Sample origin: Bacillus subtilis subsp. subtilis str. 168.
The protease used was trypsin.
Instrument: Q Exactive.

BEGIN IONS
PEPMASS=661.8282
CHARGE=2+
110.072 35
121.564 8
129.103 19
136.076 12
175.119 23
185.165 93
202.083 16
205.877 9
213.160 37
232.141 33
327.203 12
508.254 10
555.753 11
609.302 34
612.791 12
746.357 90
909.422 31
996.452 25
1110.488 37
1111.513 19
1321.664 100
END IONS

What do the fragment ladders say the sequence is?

In neutral form, the 2+ precursor at m/z 661.8282 has a mass of 1321.642 Da.

Beginning at water plus a proton (19.018), read the y ions from the C-terminus:
y1 175.119: +156.101 = R
y2 232.141: +57.022 = G
y4 508.254: +276.113 = tentatively E + F, order unknown
y5 609.302: +101.048 = T
y6 746.357: +137.055 = H
y7 909.422: +163.065 = Y
y8 996.452: +87.030 = S
y9 1110.488: +114.036 = N
Gap between the last y ion and the whole peptide (MH+): 212.16 = tentatively L/I + V, order unknown

b ions: N-terminus first, starting mass one proton (1.007):
b2 213.160: +212.153 = tentatively L/I + V, order unknown
b3 327.203: +114.043 = N

Partial sequence: [212.153 Da]NSYHT[276.113 Da]GR.

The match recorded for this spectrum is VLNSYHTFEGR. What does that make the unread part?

- VL: calculated 212.152, observed 212.153
- FE: calculated 276.111, observed 276.113
Peptide mass: 1321.641 Da (calculated).

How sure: confident
Annotated peaks:
110.072: immonium H
136.076: immonium Y
175.119: y(1)
185.165: a(2)
202.083: internal NS
213.160: b(2)
232.141: y(2)
327.203: b(3)
508.254: y(4)
555.753: y(9)++
609.302: y(5)
746.357: y(6)
909.422: y(7)
996.452: y(8)
1110.488: y(9)